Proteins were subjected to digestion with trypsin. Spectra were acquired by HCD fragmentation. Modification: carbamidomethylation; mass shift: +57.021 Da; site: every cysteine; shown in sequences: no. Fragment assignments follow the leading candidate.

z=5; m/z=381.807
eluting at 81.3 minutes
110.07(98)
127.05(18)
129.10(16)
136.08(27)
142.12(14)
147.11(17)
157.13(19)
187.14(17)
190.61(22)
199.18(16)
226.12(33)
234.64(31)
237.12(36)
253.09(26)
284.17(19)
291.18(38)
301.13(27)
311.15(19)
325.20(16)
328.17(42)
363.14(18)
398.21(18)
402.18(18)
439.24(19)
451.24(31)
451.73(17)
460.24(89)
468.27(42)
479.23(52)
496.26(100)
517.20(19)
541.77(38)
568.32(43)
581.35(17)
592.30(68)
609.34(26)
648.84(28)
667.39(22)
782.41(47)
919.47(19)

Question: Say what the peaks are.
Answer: {"immonium H": 110.07, "y1-H2O": 129.10, "immonium Y": 136.08, "y1": 147.11, "int(HD)": 253.09, "y2": 284.17, "int(YH)": 301.13, "b3-NH3": 311.15, "int(RPA)": 325.20, "b3": 328.17, "y3": 398.21, "int(TYH)": 402.18, "int(NRPA)": 439.24, "y8-H2O++": 451.24, "y8-NH3++": 451.73, "y8++": 460.24, "a5": 468.27, "b5-NH3": 479.23, "b5": 496.26, "int(TYHD)": 517.20, "y9++": 541.77, "y5": 568.32, "a6": 581.35, "y10++": 592.30, "b6": 609.34, "y11++": 648.84, "y6": 667.39, "y7": 782.41, "y8": 919.47}

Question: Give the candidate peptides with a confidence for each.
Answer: GNRPAILTYHDVGLNHK - 0.99

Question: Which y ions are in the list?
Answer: y1, y2, y3, y5, y6, y7, y8, y9, y10 and y11.

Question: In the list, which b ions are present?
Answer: b3, b5 and b6.